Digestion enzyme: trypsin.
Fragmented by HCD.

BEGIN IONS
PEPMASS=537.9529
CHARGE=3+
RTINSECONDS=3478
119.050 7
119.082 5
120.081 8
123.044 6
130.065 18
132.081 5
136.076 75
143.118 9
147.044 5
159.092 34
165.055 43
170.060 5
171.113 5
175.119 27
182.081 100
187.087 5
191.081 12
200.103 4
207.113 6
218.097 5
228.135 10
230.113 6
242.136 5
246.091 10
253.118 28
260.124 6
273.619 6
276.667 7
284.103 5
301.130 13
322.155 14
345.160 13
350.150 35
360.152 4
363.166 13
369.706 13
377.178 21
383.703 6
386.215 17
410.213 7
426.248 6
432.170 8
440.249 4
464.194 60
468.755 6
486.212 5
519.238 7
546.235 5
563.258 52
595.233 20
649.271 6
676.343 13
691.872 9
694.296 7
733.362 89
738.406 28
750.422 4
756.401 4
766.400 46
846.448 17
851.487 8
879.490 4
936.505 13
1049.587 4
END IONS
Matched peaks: y1 +R (175.119); y3 +SD (377.178); y4 +W (563.258); y5 +L (676.343); y6 +G (733.362); y7 +I (846.448); y11^2 (691.872); b2 +TQ (230.113); b3 +R (386.215); b4^2 +P (242.136); b6 +PW (766.400); b6^2 (383.703); b7 +I (879.490); b7^2 (440.249); b8 +G (936.505); b8^2 (468.755); b9 +L (1049.587); y3-NH3 (360.152); y4-NH3 (546.235); y4-NH3^2 (273.619); a6 (738.406); a7 (851.487); immonium W (159.092)
Candidate sequences:
1. TQRPPWIGLWSDR	0.99
Modifications: none
Formula: C74H110N22O19
Share of listed intensity explained: 40%
Backbone bonds with an ion: 9 of 12